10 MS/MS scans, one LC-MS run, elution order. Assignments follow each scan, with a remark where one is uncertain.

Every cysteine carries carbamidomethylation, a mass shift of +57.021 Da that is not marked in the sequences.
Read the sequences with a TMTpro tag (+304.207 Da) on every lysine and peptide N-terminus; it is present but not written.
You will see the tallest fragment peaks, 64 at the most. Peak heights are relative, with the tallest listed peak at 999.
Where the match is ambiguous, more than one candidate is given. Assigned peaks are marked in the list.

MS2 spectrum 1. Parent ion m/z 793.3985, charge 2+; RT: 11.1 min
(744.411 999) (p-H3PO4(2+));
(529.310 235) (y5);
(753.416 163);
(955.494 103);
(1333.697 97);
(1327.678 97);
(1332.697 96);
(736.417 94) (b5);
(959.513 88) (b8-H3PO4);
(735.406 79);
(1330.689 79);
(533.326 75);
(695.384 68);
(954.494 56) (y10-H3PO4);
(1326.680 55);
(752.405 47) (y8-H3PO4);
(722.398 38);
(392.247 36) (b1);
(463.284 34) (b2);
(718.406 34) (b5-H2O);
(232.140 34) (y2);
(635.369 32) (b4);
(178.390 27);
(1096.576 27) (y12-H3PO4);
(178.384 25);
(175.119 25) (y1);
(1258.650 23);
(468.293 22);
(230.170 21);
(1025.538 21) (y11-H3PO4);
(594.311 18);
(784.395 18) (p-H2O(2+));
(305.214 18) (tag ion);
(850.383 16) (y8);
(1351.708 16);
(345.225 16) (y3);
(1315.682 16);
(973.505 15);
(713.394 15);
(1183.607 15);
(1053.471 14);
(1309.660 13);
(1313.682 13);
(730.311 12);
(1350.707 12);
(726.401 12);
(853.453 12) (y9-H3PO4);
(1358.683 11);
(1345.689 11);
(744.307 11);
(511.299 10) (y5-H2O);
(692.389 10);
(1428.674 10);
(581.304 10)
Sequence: SAATTPGS(ph)PSLGR [99%]

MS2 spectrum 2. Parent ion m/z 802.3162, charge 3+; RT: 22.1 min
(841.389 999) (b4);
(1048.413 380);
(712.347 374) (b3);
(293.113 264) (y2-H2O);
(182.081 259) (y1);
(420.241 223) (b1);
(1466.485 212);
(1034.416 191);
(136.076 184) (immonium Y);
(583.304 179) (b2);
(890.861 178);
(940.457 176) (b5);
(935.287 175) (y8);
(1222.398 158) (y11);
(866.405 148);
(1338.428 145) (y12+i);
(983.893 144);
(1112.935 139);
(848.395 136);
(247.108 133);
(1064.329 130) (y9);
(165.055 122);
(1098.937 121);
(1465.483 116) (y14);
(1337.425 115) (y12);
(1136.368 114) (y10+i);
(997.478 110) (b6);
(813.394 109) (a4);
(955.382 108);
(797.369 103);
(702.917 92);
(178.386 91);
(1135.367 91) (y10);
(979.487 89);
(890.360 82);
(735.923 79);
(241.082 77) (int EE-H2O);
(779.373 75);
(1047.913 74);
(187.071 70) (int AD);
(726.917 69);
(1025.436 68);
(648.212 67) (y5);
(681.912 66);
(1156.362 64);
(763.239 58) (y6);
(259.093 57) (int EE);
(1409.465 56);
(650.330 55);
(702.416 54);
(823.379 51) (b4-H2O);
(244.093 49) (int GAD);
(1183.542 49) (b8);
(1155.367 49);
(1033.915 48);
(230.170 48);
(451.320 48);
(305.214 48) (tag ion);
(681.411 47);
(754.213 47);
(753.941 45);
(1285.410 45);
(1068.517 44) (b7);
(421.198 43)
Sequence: DYEEVGADSAEGDDEGEEY with a sodium ion in place of a proton (+21.982 Da); the site is not settled [90%]

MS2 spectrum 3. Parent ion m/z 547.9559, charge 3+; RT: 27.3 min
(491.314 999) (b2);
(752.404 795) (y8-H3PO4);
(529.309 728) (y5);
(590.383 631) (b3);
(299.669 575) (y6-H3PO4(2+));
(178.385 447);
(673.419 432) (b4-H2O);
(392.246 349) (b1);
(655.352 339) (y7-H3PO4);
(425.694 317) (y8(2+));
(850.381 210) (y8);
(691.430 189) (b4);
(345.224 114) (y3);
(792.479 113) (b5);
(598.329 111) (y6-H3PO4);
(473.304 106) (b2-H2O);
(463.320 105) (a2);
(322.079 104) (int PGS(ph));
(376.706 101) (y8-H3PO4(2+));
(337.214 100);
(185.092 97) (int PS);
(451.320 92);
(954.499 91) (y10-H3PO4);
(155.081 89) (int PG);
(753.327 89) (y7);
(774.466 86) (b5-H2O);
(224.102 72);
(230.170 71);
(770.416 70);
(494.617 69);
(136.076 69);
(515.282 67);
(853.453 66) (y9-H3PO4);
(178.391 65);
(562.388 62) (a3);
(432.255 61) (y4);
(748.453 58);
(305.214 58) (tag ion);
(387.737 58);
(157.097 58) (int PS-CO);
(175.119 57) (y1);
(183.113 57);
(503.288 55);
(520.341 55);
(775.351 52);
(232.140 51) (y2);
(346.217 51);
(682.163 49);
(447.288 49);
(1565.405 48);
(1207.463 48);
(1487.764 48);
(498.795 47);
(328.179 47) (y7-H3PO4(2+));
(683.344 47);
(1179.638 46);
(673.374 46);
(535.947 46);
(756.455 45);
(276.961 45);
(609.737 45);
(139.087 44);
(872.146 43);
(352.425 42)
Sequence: SVVTTPGS(ph)PSLGR [99%]

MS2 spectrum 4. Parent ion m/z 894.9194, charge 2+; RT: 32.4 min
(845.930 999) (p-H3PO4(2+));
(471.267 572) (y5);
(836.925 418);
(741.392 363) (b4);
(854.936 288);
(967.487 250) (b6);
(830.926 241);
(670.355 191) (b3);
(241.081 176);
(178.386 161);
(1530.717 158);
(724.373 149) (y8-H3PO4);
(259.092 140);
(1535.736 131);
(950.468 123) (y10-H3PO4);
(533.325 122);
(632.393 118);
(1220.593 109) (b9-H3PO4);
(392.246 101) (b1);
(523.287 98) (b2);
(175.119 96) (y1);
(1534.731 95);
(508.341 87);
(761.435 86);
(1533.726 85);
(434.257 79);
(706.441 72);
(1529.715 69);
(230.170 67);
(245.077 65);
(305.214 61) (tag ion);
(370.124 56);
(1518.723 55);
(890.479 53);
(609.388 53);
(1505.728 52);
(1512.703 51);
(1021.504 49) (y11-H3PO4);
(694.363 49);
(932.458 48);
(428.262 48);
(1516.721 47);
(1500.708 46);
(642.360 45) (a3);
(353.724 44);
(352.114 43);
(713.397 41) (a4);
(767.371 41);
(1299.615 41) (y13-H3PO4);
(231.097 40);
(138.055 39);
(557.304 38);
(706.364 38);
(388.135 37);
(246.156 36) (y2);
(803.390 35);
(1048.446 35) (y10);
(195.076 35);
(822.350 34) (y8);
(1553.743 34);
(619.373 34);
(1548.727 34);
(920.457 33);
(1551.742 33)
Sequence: SMFAPEPSS(ph)PGAAR [90%] / SMFAPEPS(ph)SPGAAR [10%]

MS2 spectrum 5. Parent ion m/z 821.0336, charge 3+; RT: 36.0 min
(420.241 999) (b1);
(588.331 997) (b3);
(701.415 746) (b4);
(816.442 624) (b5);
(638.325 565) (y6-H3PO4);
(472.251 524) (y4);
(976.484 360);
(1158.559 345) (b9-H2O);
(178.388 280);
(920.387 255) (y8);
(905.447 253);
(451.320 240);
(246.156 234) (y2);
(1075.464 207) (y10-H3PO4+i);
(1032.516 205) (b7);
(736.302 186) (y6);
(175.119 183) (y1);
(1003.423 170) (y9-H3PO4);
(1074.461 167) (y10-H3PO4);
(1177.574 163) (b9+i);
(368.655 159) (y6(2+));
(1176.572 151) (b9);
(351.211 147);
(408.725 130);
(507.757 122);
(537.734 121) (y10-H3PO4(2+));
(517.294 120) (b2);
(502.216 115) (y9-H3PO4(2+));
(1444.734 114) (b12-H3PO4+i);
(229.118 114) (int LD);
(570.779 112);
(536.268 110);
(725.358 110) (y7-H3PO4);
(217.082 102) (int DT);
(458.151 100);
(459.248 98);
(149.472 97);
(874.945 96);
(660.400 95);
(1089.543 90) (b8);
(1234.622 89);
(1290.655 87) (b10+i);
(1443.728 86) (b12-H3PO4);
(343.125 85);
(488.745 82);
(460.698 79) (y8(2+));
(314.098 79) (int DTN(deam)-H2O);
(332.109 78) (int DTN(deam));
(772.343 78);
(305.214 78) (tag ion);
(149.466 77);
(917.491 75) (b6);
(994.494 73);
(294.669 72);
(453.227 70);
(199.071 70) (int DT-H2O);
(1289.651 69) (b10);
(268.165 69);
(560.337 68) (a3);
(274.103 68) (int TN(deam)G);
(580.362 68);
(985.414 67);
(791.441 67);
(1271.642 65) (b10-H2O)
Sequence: DPALDTN(deam)GSLAT(ph)PSPS(ph)PEAR [90%]

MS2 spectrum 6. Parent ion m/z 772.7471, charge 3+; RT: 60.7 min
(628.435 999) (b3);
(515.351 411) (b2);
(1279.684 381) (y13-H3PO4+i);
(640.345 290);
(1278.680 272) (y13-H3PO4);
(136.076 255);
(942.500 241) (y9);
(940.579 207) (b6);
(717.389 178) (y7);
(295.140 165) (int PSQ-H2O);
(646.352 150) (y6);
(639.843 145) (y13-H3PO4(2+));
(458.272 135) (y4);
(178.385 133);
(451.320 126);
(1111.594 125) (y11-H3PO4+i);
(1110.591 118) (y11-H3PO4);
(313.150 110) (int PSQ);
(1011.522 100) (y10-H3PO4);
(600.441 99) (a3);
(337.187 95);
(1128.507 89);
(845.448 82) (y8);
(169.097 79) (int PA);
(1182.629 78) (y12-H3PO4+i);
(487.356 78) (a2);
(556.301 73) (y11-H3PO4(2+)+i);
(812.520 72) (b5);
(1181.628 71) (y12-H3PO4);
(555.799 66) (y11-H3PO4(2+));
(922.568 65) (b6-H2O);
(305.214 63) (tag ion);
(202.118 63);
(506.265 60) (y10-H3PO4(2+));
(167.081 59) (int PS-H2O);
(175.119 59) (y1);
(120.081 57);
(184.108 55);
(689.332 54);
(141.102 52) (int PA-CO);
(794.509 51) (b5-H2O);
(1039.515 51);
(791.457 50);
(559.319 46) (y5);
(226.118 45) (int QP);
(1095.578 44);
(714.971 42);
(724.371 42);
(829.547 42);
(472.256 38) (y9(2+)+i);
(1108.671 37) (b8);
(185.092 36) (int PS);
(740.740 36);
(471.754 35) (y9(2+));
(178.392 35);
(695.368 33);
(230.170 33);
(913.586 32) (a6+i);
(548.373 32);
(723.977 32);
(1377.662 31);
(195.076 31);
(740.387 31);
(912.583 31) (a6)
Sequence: PLLPSQPAVS(ph)PQASTPVSR [99%]

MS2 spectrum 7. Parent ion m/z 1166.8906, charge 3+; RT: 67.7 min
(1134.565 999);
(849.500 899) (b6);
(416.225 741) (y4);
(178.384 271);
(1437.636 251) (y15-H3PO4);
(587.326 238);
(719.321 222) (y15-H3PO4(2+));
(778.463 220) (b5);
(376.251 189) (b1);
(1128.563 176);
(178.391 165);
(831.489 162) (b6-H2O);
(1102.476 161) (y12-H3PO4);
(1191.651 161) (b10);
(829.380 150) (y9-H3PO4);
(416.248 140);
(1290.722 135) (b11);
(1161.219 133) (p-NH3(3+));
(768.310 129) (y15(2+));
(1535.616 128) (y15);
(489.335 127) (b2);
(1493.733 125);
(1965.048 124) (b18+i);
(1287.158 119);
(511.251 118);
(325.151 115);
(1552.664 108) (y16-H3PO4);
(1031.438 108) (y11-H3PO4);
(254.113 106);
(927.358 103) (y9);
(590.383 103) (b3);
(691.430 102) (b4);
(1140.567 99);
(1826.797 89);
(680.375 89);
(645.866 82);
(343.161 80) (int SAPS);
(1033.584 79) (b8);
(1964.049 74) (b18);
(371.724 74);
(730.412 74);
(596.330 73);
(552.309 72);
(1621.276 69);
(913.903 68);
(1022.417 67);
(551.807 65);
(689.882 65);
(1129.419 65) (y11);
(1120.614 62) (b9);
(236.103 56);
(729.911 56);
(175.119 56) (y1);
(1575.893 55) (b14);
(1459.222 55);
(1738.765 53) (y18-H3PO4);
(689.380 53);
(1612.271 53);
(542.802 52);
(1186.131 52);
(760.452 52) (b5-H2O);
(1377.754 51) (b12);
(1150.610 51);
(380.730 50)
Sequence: ALTTSAPSSAVSVVSSVDPTHASDTGGES(ph)PGSR [95%]

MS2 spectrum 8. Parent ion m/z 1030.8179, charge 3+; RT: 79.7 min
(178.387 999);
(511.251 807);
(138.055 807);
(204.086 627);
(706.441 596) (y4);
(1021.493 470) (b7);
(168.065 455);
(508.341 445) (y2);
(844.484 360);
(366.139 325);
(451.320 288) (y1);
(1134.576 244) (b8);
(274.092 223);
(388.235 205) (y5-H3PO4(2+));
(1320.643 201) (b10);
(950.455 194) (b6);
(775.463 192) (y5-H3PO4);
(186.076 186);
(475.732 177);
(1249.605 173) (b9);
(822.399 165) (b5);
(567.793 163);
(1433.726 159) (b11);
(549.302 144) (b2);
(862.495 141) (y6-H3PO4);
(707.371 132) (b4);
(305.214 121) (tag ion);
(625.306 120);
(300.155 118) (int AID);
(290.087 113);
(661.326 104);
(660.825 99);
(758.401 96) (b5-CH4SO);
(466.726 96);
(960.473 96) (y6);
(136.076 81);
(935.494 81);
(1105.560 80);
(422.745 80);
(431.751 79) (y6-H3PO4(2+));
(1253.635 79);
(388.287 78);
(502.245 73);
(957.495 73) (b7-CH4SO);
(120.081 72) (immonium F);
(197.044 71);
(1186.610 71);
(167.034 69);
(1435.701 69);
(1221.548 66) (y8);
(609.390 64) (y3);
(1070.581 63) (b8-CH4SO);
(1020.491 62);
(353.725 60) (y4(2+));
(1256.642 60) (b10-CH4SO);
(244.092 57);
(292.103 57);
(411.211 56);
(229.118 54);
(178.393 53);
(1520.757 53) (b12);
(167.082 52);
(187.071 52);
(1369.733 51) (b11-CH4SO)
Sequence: PM(ox)GTDQAIDALSSDFTCSS(ph)PTGK [95%]

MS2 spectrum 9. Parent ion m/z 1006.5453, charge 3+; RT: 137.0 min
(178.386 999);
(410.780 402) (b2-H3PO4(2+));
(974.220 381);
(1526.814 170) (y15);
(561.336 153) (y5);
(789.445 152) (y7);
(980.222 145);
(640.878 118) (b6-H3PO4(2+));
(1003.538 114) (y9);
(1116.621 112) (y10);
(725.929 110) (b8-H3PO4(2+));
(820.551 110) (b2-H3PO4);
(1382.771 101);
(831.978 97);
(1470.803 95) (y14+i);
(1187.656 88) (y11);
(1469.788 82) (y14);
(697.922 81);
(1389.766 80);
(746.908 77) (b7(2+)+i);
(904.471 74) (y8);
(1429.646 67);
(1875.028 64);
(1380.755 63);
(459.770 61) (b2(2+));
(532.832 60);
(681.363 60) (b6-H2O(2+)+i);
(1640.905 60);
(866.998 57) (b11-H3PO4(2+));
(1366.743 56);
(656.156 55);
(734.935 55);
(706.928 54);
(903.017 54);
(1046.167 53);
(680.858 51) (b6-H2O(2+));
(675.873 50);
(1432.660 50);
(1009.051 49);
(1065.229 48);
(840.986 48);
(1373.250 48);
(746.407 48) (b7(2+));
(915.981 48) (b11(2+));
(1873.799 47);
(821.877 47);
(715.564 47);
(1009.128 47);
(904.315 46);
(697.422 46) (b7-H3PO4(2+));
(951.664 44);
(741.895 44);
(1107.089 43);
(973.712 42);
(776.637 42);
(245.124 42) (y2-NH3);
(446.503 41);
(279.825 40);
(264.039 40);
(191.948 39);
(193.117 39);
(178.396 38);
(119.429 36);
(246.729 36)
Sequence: KT(ph)PESFLGPNAALVDLDSLVSR [95%]

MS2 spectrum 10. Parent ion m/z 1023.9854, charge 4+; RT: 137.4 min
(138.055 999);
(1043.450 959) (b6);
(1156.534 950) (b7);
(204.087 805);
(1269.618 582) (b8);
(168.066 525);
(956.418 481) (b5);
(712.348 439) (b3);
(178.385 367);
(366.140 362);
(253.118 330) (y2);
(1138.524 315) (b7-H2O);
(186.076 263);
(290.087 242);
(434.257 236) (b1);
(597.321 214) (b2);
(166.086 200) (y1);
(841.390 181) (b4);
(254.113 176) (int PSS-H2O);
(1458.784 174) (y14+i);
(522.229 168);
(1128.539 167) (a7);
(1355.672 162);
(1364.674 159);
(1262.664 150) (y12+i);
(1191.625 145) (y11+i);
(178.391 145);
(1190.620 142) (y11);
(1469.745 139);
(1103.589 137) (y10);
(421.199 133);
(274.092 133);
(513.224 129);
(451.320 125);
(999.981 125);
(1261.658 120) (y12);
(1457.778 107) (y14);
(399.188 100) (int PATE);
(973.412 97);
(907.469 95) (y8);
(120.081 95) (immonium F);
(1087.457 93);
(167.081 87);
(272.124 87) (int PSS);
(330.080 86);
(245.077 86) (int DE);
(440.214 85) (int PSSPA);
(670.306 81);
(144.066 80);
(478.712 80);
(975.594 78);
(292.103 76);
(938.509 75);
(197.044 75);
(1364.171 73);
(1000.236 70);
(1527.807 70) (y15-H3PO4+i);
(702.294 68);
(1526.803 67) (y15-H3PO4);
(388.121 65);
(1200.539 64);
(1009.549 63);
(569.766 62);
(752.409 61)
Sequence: EYDEDSLIPSSPATETSDNIS(ph)PVASPVHTGFLVSF [40%] / EYDEDSLIPSS(ph)PATETSDNISPVASPVHTGFLVSF [40%] / EYDEDSLIPS(ph)SPATETSDNISPVASPVHTGFLVSF [5%] / EYDEDSLIPSSPATETS(ph)DNISPVASPVHTGFLVSF [5%]

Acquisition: Material from Mus musculus was analysed. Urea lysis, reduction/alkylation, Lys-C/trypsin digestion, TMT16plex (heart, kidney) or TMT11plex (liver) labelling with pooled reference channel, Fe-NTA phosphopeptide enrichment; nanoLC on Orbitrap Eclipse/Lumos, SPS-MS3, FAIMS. Recorded for this sample: strain: Collaborative Cross strains (mixed in multiplex); material: kidney; treatment: fasted 6 hours; extract: Fe-NTA phosphopeptide enrichment; multiplexed samples: male and female mice of 58 Collaborative Cross strains plus pooled reference. The enzyme used for digestion was trypsin. The technique used to fragment the peptides was HCD.